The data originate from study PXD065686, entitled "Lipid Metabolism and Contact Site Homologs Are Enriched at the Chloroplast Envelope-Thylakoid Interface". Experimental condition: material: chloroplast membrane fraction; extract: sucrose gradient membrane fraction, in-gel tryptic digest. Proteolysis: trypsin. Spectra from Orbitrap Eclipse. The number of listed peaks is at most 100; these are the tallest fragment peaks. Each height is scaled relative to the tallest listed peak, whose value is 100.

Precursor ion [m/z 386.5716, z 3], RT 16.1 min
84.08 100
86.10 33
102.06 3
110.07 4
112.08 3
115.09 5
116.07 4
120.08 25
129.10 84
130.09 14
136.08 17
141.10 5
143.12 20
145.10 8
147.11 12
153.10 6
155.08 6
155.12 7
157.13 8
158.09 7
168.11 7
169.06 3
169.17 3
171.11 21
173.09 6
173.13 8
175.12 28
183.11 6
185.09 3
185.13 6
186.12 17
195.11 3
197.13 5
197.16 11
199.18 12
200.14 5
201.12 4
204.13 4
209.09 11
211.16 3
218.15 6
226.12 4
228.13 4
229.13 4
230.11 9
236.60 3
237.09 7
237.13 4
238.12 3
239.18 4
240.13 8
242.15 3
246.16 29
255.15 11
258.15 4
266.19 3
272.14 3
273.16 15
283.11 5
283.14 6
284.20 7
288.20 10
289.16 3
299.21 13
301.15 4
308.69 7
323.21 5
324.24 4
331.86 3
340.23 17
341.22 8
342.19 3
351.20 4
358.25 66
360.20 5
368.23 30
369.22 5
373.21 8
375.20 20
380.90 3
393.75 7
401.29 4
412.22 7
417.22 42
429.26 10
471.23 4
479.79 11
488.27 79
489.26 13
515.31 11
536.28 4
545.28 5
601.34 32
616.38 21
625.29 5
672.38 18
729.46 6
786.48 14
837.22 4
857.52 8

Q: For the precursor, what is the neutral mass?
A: 1156.693 Da, which is the difference m/z − 1.00728 multiplied by 3.

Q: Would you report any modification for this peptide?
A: No, there is none to report.

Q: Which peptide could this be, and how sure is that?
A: KATAGLKLEAR - almost certain, 99%

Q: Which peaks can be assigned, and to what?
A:
- imm K-NH3, 84.08
- imm L/I, 86.10
- imm E, 102.06
- y1-NH3, 158.09
- y1, 175.12
- b2-NH3, 183.11
- b2, 200.14
- y2-NH3, 229.13
- y2, 246.16
- y5++, 308.69
- y3, 375.20
- p-NH3+++, 380.90
- y7++, 393.75
- b5-NH3, 412.22
- y8++, 429.26
- y9++, 479.79
- y10++, 515.31
- y5, 616.38
- y6, 729.46
- y7, 786.48
- y8, 857.52

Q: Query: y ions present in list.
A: y1, y2, y3, y5, y6, y7, y8, y9 and y10.

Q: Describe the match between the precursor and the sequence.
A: The m/z calculates to 386.5715, so the error is +0.1 ppm.

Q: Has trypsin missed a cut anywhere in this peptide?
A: The chain stayed uncut after K1 and K7, which makes 2.